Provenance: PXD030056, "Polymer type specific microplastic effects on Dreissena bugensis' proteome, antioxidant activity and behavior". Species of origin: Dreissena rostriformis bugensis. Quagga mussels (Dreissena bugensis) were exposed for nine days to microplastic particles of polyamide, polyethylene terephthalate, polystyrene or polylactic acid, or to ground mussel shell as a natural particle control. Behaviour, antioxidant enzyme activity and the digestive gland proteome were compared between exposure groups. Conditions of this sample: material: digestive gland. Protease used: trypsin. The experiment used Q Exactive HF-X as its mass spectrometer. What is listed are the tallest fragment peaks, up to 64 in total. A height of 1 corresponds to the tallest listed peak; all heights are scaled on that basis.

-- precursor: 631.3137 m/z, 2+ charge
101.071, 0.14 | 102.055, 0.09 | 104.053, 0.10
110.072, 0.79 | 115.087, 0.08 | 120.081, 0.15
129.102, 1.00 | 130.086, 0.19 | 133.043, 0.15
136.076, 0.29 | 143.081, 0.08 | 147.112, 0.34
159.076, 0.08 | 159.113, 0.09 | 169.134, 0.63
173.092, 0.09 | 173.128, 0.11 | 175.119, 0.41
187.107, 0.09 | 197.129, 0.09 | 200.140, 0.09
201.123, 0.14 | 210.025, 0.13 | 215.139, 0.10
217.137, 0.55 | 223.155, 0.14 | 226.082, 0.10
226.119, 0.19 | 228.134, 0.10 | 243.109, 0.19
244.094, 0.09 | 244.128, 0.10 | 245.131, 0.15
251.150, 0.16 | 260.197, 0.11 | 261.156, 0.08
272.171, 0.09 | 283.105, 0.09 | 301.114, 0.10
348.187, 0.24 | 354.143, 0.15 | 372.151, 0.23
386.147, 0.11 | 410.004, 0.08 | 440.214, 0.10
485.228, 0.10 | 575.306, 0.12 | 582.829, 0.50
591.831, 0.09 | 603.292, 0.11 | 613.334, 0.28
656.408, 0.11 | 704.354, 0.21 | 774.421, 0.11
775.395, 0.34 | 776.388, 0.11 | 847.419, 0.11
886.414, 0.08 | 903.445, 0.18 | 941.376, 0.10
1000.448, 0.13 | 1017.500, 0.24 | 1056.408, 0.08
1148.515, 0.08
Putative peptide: LMNQAENISNK
How sure: secure
Mods: none
Precursor mass error: -0.3 ppm
Intensity explained: 36%
Protein match: Conserved oligomeric Golgi complex subunit 3 (DPMN_140858, A0A9D4G8W6)
Location: 179-189
Precursor neutral mass: 1260.613 Da
Annotated peaks: 101.071: imm(Q), 102.055: imm(E), 104.053: imm(M), 129.102: y1-H2O+, 130.086: y1-NH3+, 147.112: y1+, 217.137: a2+, 244.128: y2-NH3+, 245.131: b2+, 261.156: y2+, 348.187: y3+, 575.306: y5+, 704.354: y6+, 775.395: y7+, 886.414: y8-NH3+, 903.445: y8+, 1017.500: y9+, 1148.515: y10+